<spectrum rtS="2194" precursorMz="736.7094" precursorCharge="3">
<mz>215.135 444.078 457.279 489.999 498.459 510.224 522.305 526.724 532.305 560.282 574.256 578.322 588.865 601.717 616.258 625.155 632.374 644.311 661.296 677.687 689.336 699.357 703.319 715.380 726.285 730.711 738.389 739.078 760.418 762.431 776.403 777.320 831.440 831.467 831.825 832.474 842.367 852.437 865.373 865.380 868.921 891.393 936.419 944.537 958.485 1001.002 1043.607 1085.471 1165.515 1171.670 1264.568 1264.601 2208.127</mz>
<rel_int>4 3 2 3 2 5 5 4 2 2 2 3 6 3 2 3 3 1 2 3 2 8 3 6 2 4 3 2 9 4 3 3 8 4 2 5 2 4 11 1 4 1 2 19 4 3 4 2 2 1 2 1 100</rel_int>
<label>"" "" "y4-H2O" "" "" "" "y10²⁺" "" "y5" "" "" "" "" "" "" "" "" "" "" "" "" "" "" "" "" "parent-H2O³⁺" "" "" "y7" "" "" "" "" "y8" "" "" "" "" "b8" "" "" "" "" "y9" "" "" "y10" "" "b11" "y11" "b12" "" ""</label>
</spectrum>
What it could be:
1) LPMFGCTDATQVLAEVGEAKK (90%)
Modified residues: none; Calculated monoisotopic mass: 2207.0966 Da; Precursor error: +4.4 ppm; Matched intensity: 23%; Source protein: Ribulose bisphosphate carboxylase small subunit, chloroplastic (LOC107771723, Q84QE5); Stretches of unproven order: L1-D8, A9-T10, E15-V16, G17-K21

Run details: Sample organism: Nicotiana benthamiana. Sample details: material: leaf; treatment: TurboID-EYFP-p14 (bait); extract: streptavidin enrichment of biotinylated proteins; dose: 200 µM biotin; time: 40 h post-infiltration plus 6 h biotin; method: timsTOF Pro 2, DDA. Enzyme used for proteolysis: trypsin.